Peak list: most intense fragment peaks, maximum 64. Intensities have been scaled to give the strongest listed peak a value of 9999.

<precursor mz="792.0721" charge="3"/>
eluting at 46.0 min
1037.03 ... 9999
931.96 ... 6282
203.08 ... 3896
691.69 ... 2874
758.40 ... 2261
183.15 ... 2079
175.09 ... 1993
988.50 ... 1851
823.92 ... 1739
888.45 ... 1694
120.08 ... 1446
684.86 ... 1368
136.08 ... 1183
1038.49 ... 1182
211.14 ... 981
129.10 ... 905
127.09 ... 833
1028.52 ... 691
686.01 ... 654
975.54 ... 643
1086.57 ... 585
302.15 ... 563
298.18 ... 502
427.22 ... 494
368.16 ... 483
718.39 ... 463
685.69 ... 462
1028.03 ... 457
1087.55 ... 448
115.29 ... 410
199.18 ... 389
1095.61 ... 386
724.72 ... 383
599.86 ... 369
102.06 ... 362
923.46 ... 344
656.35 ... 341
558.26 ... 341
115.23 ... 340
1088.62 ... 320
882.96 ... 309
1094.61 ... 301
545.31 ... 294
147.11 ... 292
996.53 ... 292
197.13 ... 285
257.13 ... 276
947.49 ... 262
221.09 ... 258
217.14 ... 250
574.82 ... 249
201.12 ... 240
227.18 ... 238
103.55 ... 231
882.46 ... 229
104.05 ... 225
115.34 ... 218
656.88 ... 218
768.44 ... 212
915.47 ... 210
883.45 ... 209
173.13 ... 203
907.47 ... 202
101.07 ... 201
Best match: AMVPLSEMFGYSTAIRTLSSGR
Estimated confidence: 99%
Mods: none
Molecular formula: C103H168N28O32S2
Intensity explained: 77%
Bond coverage: 11 of 21
Species: Akkermansia muciniphila
Measured neutral mass: 2373.194 Da
Assigned peaks:
ion	m/z
imm. E	102.06
imm. M	104.05
imm. F	120.08
imm. Y	136.08
int. LS-28	173.13
a2	175.09
int. PL-28	183.15
int. VP	197.13
int. LS	201.12
b2	203.08
int. PL	211.14
int. GY	221.09
int. PLS	298.18
b3	302.15
int. FGY	368.16
int. PLSE	427.22
int. PLSEM	558.26
y11(2+)	574.82
y12(2+)	656.35
y13(2+)	684.86
y19(3+)	691.69
y14(2+)	758.40
y15(2+)	823.92
y16(2+)	888.45
y17(2+)	931.96
y18(2+)	988.50
b19(2+)	1028.52
y19(2+)	1037.03
y20(2+)	1086.57

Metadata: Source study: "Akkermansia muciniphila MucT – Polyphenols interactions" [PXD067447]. Material from Akkermansia muciniphila ATCC BAA-835 was analysed. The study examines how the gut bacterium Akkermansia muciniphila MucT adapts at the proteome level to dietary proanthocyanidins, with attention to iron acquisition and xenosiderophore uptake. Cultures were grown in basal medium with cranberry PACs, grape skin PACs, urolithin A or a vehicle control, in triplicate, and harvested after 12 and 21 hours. Sample details: strain: MucT (ATCC BAA-835); material: cells; medium: basal medium; treatment: vehicle control; time: 12 h. Proteolysis: trypsin. Spectra were acquired by HCD fragmentation; the instrument was Orbitrap Exploris 480.